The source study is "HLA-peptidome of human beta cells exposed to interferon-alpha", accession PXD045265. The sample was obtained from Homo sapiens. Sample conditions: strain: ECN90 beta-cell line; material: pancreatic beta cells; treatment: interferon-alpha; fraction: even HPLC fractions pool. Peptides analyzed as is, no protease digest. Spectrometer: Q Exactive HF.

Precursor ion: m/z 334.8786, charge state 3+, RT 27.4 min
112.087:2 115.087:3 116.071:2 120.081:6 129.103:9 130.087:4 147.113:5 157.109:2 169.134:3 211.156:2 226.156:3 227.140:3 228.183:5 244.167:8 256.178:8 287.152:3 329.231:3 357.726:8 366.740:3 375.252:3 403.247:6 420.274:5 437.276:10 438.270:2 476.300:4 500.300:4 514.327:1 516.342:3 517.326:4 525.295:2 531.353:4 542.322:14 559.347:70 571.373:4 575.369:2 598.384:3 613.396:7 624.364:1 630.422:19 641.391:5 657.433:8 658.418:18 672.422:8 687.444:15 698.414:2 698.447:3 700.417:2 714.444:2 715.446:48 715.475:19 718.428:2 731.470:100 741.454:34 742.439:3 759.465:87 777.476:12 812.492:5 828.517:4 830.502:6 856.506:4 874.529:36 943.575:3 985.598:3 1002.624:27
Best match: RVFRVTPK [high]
Molecular formula: C46H79N15O10 | Calculated mass: 1001.6134 Da | Precursor mass error: +0.5 ppm | Bond coverage: 6 of 7 | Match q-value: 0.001 | Protein match: Ribonuclease P protein subunit p20 (POP7, O75817) | Residues: 133-140 | Precursor neutral mass: 1001.614 Da
Peak identities: [(731.470, "a6"), (759.465, "b6"), (559.347, "b4"), (741.454, "b6-H2O"), (1002.624, "p"), (630.422, "a5"), (658.418, "b5"), (542.322, "b4-NH3"), (129.103, "y1-H2O"), (244.167, "y2"), (256.178, "b2"), (403.247, "b3"), (120.081, "Imm-F"), (228.183, "a2"), (641.391, "b5-NH3"), (147.113, "y1"), (828.517, "y7-H2O"), (531.353, "a4"), (130.087, "y1-NH3"), (742.439, "b6-NH3"), (375.252, "a3"), (226.156, "y2-H2O"), (227.140, "y2-NH3"), (112.087, "Imm-R-NH3")]